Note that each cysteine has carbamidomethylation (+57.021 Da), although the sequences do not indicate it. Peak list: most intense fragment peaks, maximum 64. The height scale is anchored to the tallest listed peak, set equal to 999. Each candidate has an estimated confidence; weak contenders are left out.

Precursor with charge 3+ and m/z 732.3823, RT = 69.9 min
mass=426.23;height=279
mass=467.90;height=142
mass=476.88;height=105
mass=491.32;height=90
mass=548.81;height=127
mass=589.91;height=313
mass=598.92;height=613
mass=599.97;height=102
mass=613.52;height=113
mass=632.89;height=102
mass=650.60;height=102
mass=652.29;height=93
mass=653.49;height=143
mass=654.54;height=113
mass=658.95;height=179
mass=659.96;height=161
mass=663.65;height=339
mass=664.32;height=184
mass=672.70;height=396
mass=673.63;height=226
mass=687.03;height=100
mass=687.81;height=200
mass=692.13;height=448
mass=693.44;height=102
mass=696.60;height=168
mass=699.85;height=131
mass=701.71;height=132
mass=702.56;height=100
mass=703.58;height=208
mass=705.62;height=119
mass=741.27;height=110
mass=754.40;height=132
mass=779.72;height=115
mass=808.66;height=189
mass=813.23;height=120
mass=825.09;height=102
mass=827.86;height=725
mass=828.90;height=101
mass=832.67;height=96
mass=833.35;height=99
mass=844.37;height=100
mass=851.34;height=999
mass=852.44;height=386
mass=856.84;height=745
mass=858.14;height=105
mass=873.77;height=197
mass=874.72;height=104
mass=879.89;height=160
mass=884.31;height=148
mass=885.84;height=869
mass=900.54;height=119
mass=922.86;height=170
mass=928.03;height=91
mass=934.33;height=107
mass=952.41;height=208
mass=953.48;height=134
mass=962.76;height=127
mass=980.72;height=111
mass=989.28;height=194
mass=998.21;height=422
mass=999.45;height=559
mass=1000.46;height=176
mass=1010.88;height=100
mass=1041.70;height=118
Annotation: 754.40 -> y6+; 851.34 -> y7+ +P; 952.41 -> y8+ +T; 598.92 -> y10++ +PF; 962.76 -> y17++; 998.21 -> y18++ +A; 999.45 -> b10+; 548.81 -> b11++ +P; 1010.88 -> b19++; 672.70 -> b13++ or y11++; 953.48 -> y8+ isotope; 1000.46 -> b10+ isotope
Top hit: VTAGTIHTAFPFTPTYMLAR, very strong
Modified residues: none
Molecular formula: C102H155N25O27S
Calculated monoisotopic mass: 2194.1245 Da
Explained intensity: 29%
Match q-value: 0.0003

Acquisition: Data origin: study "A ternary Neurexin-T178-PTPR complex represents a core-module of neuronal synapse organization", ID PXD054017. The study covers Mus musculus and Rattus norvegicus. Conditions of this sample: material: brain membrane fraction; treatment: affinity purification with anti-NRX1A; method: Orbitrap Elite, CID top10. Digestion protease: trypsin. Method used for fragmentation: CID. Fragments were measured at unit resolution, so match them within 0.5 m/z.